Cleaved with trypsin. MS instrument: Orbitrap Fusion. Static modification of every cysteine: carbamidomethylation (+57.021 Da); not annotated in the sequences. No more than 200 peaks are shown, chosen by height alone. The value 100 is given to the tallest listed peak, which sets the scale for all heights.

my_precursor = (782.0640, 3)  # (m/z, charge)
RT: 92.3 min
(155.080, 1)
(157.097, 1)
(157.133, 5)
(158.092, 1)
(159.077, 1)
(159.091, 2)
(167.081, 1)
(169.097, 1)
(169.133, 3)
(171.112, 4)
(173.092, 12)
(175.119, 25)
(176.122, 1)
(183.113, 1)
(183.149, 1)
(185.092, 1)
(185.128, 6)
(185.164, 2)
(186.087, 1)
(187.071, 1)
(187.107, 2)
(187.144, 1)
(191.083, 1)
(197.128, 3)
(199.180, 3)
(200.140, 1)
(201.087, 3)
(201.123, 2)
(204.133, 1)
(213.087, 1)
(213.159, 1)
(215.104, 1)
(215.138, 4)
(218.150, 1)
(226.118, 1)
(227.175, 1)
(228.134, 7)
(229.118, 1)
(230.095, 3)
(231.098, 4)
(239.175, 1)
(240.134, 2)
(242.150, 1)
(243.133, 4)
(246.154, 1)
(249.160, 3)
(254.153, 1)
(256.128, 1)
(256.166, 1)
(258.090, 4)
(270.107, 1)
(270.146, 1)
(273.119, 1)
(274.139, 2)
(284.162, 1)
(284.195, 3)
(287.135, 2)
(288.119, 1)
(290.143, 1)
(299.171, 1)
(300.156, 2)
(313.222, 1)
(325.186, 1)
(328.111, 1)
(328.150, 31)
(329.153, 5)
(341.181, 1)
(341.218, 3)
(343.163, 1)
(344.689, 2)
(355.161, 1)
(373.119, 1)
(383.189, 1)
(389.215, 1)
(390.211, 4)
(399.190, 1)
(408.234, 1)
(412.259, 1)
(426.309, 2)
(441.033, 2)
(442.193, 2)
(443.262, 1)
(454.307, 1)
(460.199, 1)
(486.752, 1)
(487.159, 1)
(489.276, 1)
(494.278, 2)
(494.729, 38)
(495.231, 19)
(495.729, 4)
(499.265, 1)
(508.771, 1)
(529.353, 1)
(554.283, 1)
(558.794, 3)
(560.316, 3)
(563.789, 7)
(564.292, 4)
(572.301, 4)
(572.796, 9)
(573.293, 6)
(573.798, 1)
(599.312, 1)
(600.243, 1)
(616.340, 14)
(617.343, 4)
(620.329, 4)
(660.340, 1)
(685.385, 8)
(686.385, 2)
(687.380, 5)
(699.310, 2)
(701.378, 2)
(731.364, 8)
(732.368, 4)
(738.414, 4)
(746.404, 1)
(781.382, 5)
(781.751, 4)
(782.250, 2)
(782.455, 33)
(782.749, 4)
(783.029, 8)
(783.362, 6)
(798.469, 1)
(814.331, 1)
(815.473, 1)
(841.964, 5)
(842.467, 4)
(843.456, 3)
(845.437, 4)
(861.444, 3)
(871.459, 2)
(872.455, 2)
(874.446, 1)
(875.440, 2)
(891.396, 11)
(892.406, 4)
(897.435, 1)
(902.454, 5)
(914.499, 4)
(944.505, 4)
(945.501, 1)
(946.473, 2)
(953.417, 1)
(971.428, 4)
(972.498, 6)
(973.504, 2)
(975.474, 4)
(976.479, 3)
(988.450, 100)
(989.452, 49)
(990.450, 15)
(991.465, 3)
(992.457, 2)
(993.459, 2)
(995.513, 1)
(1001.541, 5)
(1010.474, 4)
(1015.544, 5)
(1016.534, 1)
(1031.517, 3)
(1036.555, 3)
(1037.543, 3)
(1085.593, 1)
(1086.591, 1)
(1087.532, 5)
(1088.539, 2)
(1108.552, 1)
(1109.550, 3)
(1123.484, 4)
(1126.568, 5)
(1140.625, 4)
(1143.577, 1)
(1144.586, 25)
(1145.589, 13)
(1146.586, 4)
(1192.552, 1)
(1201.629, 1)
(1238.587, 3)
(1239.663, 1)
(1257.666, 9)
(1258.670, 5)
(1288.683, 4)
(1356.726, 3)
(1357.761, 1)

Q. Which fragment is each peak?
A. 175.12 -> y1, 290.14 -> y2, 389.22 -> y3, 616.34 -> y5, 731.36 -> y6, 891.40 -> y7, 988.45 -> y8, 494.73 -> y8²⁺, 1087.53 -> y9, 173.09 -> b2, 274.14 -> b3, 460.20 -> b5, 701.38 -> b7, 845.44 -> b9, 902.45 -> b10, 1015.54 -> b11, 1144.59 -> b12, 572.80 -> b12²⁺, 1257.67 -> b13, 1356.73 -> b14, 158.09 -> y1-NH3, 273.12 -> y2-NH3, 599.31 -> y5-NH3, 300.16 -> y5-NH3²⁺, 971.43 -> y8-NH3, 155.08 -> b2-H2O, 256.13 -> b3-H2O, 442.19 -> b5-H2O, 499.27 -> b11-H2O²⁺, 1126.57 -> b12-H2O, 563.79 -> b12-H2O²⁺, 1239.66 -> b13-H2O, 620.33 -> b13-H2O²⁺, 159.08 -> int. TG, 169.13 -> int. VP-CO, 171.11 -> int. GI, 185.16 -> int. LV-CO, 187.07 -> int. GE, 187.11 -> int. VD-CO, 197.13 -> int. VP, 200.14 -> int. NL-CO, 213.16 -> int. LV, 215.10 -> int. VD, 215.14 -> int. EL-CO, 228.13 -> int. NL, 230.10 -> int. PC-CO, 243.13 -> int. EL, 258.09 -> int. PC, 270.11 -> int. TGE-H2O, 288.12 -> int. TGE, 343.16 -> int. DNL, 373.12 -> int. PCD, 487.16 -> int. PCDN, 600.24 -> int. PCDNL, 699.31 -> int. PCDNLV, 176.12 -> y1 iso1, 495.23 -> y8²⁺ iso1, 495.73 -> y8²⁺ iso2, 564.29 -> b12-H2O²⁺ iso1, 573.29 -> b12²⁺ iso1, 573.80 -> b12²⁺ iso2, 617.34 -> y5 iso1, 732.37 -> y6 iso1, 892.41 -> y7 iso1, 989.45 -> y8 iso1, 990.45 -> y8 iso2, 1088.54 -> y9 iso1, 1145.59 -> b12 iso1, 1146.59 -> b12 iso2, 1258.67 -> b13 iso1

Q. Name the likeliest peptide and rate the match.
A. TATGELKGSGIELVPCDNLVDR (99%)